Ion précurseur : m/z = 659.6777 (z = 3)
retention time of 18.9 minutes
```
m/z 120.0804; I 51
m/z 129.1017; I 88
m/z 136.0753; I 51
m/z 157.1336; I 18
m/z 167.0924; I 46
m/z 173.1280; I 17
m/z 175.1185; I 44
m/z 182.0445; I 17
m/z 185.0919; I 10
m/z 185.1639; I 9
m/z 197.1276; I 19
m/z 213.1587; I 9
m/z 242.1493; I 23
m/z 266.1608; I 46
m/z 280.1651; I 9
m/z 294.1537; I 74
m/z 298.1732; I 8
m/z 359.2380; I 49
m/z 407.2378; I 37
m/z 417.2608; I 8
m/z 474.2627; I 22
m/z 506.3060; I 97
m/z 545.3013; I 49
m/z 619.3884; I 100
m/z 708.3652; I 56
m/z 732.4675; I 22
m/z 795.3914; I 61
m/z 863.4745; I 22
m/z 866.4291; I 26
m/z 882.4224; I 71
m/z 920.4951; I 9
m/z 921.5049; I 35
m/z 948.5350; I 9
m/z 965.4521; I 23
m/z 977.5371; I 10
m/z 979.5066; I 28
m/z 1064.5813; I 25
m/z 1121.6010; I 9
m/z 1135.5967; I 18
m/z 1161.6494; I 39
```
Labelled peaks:
- y_1, 175.1185
- y_3, 359.2380
- y_4, 474.2627
- y_5, 545.3013
- y_6, 708.3652
- y_7, 795.3914
- y_8, 882.4224
- b_2, 294.1537
- b_3, 407.2378
- b_4, 506.3060
- b_5, 619.3884
- b_6, 732.4675
- b_7^2+, 417.2608
- b_8, 948.5350
- a_1, 167.0924
- a_2, 266.1608
- VL-28 internal, 185.1639
- VL internal, 213.1587
- imm(Y), 136.0753
Assignment: H[+57.0215]VLVLLTDM[+15.9949]SSYADALR, tentative, 40%; alternatively [+57.0215]-HVLVLLTDM[+15.9949]SSYADALR, speculative, 35%; alternatively another sequence or form, speculative, 25%
Neutral mass: 1976.011 Da

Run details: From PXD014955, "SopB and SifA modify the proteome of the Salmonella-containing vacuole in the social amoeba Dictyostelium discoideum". Species in the dataset: Dictyostelium discoideum and Salmonella enterica subsp. enterica serovar Typhimurium str. 14028S. Sample conditions: fraction: gel slice 5. Digestion enzyme: trypsin. For these measurements the instrument was Q Exactive and fragmentation was done by HCD.